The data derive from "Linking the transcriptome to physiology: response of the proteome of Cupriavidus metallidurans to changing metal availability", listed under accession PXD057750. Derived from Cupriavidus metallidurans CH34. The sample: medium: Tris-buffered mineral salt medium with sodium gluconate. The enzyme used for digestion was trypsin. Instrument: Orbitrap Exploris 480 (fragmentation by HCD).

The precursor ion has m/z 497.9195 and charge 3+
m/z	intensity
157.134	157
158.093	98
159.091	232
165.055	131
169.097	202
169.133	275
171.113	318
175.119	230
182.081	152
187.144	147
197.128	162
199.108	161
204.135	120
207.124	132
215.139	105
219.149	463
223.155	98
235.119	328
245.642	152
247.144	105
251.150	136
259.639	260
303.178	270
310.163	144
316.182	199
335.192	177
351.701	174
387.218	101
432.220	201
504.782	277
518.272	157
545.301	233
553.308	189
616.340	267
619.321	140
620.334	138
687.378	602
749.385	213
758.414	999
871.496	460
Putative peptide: APAVFADLC[Carbamidomethyl]M[Oxidation]KPR
Confidence: toss-up
Measured neutral mass: 1490.737 Da
Marked peaks: 158.093 y1-NH3 | 169.097 b2 | 175.119 y1
Apparently also in the isolation window: TPVSPHLAAALEGAR (3+, m/z 497.28): 199.108 b2 | 303.178 y3 | 432.220 y4 | 545.301 y5 | 616.340 y6 | 619.321 b6 | 687.378 y7 | 758.414 y8 | 871.496 y9